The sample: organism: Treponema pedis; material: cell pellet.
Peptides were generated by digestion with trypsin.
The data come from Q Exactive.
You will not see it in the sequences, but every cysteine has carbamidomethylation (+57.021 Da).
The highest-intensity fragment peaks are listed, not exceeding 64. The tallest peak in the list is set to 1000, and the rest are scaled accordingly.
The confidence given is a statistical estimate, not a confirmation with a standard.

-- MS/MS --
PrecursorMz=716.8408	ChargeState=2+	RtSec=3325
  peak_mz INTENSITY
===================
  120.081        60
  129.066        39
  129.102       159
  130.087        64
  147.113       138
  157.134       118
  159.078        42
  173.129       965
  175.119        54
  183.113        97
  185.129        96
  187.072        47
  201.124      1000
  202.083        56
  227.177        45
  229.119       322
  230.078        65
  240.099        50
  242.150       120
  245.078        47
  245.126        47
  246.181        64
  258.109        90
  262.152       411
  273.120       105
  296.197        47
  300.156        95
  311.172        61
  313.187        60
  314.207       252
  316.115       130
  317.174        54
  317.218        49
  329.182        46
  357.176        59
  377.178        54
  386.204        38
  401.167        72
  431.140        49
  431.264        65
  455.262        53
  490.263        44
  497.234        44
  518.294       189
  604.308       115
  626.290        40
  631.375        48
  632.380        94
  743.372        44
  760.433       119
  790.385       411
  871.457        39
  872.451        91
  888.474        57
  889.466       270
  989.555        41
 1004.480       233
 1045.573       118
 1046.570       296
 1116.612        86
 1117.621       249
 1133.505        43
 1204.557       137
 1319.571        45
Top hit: LDAEDVWNLDSR
Confidence: 99%
Next best: n/a
Modifications: none; Elemental formula: C61H93N17O23; Matched intensity: 37%; Backbone bonds with an ion: 9 of 11; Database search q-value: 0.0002; Protein: Energy-dependent translational throttle protein EttA (ettA, S5ZVB3); Observed mass: 1431.667 Da; Stretches of unproven order: L1-D2, D5-V6
Peak labels:
175.119: y1 +R
262.152: y2 +S
377.178: y3 +D
490.263: y4 +L
604.308: y5 +N
790.385: y6 +W
1004.480: y8 +DV
1204.557: y10 +AE
229.119: b2 +LD
300.156: b3 +A
245.126: y2-NH3
201.124: a2
316.115: internal-DAE
431.140: internal-DAED